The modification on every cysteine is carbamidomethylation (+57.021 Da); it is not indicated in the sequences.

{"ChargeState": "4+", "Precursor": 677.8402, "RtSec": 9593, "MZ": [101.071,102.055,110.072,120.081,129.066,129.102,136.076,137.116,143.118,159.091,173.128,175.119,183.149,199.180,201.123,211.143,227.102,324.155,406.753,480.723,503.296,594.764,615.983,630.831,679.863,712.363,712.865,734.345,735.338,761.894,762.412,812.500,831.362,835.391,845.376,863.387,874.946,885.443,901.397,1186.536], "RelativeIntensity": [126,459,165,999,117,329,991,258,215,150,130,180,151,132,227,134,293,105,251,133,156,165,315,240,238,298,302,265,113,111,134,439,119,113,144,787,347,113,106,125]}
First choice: EVRFSDEPPEVYGDFEPLVAKER
How sure: 0.90
Intensity explained: 74%
Backbone bonds with an ion: 9 of 22
From protein: Torsin-1A-interacting protein 1 (TOR1AIP1, Q5JTV8)
Neutral mass: 2707.332 Da
What each peak is: 102.055 (a1), 120.081 (imm F), 136.076 (imm Y), 175.119 (y1), 183.149 (internal PL-CO), 201.123 (a2), 211.143 (internal PL), 227.102 (internal EP), 324.155 (internal EPP), 406.753 (y7++), 480.723 (b8++), 503.296 (y4), 615.983 (y16+++), 630.831 (y11++), 712.363 (y12++), 712.865 (y12++ iso1), 734.345 (b6), 761.894 (y13++), 812.500 (y7), 835.391 (a7), 845.376 (b7-H2O), 863.387 (b7), 874.946 (y15++), 1186.536 (b10)

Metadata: The biological material was derived from Homo sapiens. Experimental condition: material: prostate tissue (FFPE radical prostatectomy); extract: whole cell protein extract, SAX fractionated; method: Super-SILAC spike-in reference, Q Exactive. Peptides were generated by digestion with trypsin. Tandem mass spectra were obtained by HCD.